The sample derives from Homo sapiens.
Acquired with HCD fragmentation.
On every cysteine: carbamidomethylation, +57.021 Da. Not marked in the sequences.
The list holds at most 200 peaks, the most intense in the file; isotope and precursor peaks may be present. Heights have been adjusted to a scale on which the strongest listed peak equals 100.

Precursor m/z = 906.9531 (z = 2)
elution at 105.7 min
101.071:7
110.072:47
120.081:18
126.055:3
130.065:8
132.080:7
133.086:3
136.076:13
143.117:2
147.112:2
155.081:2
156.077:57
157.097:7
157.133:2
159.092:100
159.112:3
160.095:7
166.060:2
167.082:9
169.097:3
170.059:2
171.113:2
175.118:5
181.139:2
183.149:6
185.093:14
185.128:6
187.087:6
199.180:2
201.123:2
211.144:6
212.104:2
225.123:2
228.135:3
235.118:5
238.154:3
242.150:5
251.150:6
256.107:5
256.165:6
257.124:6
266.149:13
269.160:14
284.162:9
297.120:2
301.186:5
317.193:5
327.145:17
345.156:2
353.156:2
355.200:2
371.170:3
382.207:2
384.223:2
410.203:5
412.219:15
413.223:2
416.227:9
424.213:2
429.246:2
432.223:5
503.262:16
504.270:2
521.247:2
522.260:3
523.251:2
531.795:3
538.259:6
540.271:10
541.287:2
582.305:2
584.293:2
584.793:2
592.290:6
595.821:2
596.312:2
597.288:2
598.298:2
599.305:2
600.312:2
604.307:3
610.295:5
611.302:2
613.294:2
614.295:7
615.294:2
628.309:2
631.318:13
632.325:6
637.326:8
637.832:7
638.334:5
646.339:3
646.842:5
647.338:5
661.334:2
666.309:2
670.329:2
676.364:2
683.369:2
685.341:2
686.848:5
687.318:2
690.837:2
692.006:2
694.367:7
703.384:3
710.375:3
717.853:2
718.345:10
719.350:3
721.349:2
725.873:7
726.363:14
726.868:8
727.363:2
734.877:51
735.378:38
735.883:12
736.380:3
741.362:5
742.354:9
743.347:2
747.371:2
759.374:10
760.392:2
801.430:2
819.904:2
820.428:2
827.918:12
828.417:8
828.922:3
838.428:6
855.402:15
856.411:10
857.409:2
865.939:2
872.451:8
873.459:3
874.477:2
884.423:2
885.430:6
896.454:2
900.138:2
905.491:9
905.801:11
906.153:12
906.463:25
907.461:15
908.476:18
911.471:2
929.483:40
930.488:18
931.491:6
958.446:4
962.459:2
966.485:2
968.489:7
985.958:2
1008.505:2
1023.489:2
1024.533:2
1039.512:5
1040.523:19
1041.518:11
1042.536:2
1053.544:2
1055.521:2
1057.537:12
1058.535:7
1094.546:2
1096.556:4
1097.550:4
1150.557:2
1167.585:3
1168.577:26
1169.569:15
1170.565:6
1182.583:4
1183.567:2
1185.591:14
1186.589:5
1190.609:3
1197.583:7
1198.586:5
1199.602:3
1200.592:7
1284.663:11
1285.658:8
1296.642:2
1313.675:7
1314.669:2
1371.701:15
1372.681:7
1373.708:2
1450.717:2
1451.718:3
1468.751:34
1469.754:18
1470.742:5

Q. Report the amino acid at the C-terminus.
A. H = histidine.

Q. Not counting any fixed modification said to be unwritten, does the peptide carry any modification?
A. No, none.

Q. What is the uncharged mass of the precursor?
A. It comes to 1811.892 Da, via (m/z − 1.00728) × 2.

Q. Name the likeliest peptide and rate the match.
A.
- ASWPSVQQGLQQSFLH (confident)

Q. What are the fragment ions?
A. immonium Q at 101.07, immonium H at 110.07, immonium F at 120.08, GL-CO internal at 143.12, y1 at 156.08, PS-CO internal at 157.10, immonium W at 159.09, immonium W M+1 at 160.10, PS-H2O internal at 167.08, GL internal at 171.11, PS internal at 185.09, VQ internal at 228.14, LQ internal at 242.15, y2-H2O at 251.15, QQ internal at 257.12, PSV-H2O internal at 266.15, y2 at 269.16, PSV internal at 284.16, b3-H2O at 327.15, b3 at 345.16, SWP internal at 371.17, PSVQ internal at 412.22, PSVQ internal M+1 at 413.22, y3 at 416.23, y4 at 503.26, y4 M+1 at 504.27, y10-H2O++ at 584.29, y10-H2O++ M+1 at 584.79, a6 at 600.31, b6-H2O at 610.30, b6-H2O M+1 at 611.30, y5-NH3 at 614.30, y5-NH3 M+1 at 615.29, b6 at 628.31, y5 at 631.32, y5 M+1 at 632.33, y13-H2O++ at 725.87, y13-NH3++ at 726.36, y13-NH3++ M+1 at 726.87, y13++ at 734.88, y13++ M+1 at 735.38, y13++ M+2 at 735.88, y13++ M+3 at 736.38, y6-H2O at 741.36, y6-NH3 at 742.35, y6 at 759.37, y14++ at 827.92, y14++ M+1 at 828.42, y14++ M+2 at 828.92, y7 at 872.45, y7 M+1 at 873.46, b8 at 884.42, y8-H2O at 911.47, y8 at 929.48, y8 M+1 at 930.49, y8 M+2 at 931.49, y9-NH3 at 1040.52, y9-NH3 M+1 at 1041.52, y9 at 1057.54, y9 M+1 at 1058.54, y10-H2O at 1167.59, y10-NH3 at 1168.58, b11 at 1182.58, y10 at 1185.59, y10 M+1 at 1186.59, y11 at 1284.66, y11 M+1 at 1285.66, y12 at 1371.70, y13-H2O at 1450.72, y13-NH3 at 1451.72, y13 at 1468.75, y13 M+1 at 1469.75

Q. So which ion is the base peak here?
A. Peak at m/z 159.092, assigned immonium W: the immonium ion of tryptophan.

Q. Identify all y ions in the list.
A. y1, y2, y3, y4, y5, y6, y7, y8, y9, y10, y11, y12, y13 and y14.